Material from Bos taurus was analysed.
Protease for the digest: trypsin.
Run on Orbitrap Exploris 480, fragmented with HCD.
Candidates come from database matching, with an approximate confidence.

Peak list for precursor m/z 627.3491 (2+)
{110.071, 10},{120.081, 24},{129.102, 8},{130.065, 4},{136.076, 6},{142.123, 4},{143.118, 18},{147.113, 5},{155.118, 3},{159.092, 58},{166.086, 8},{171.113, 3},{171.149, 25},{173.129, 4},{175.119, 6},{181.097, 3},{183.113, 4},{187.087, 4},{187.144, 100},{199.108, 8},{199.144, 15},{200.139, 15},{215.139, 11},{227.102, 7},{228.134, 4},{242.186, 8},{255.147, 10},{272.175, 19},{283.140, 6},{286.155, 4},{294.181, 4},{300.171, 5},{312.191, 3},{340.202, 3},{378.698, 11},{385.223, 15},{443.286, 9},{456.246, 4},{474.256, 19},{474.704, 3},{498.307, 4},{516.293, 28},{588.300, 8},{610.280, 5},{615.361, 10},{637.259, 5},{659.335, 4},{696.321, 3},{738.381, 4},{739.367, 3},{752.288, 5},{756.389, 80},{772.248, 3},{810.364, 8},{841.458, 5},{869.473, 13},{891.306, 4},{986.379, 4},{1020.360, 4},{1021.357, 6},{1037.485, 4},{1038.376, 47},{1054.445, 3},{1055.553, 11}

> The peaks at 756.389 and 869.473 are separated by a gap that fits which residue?
Observed difference: 113.084. Matching residue: leucine or isoleucine (L/I). Residue mass: 113.084.

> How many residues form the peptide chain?
Peptide length = 11 residues.

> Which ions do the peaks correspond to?
y1 (147.113), y4 (474.256), y5 (588.300), y6 (659.335), y7 (756.389), y7 2+ (378.698), y8 (869.473), y9 (1055.553), b2 (199.144), b3 (385.223), b4 (498.307), y1-H2O (129.102), y4-H2O (456.246), y7-H2O (738.381), y7-NH3 (739.367), a2 (171.149), int PAN (283.140), int PANPTE (610.280), imm W (159.092)

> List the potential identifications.
#1 VVWLPANPTEK (secure)

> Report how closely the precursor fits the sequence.
Using the theoretical m/z of 627.3481, one obtains an error of +1.7 ppm.

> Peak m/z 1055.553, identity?
m/z 1055.553 represents y9, namely the last 9 residues (WLPANPTEK), charge 1+.

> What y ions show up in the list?
y1, y4, y5, y6, y7, y8 and y9.